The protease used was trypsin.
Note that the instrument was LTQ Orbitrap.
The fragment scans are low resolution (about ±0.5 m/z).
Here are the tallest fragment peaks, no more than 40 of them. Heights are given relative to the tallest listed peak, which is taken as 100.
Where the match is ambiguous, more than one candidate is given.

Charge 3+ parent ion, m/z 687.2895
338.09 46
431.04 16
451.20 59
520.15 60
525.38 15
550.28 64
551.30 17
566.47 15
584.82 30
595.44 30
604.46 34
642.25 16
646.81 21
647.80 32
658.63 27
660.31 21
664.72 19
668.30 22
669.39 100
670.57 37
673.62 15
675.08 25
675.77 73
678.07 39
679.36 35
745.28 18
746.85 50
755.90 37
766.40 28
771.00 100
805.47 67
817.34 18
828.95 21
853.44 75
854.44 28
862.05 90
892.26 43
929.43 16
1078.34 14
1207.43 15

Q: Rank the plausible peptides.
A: DSSDDPQM[+15.9949]WESSEVLYR
Confidence: 0.99
Other candidates: none found

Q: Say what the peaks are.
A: y2 = 338.09 | y3 = 451.20 | b5 = 520.15 | y4 = 550.28 | y4 M+1 = 551.30 | y9(2+) = 584.82 | b10-18(2+) = 595.44 | b10(2+) = 604.46 | b11(2+) = 647.80 | y10(2+) = 658.63 | y5 = 679.36 | b7 = 745.28 | b13-18(2+) = 746.85 | b13(2+) = 755.90 | y6 = 766.40 | y12(2+) = 771.00 | b14(2+) = 805.47 | y7 = 853.44 | y7 M+1 = 854.44 | b15(2+) = 862.05 | b8 = 892.26 | y15(2+) = 929.43 | b9 = 1078.34 | b10 = 1207.43

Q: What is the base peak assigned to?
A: m/z: 771.00 | Ion: y12(2+) | Description: the last 12 residues (PQMWESSEVLYR), charge 2+

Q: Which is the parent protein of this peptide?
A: PDZ domain-containing protein 8 (Pdzd8, B9EJ80), residues 664 to 680.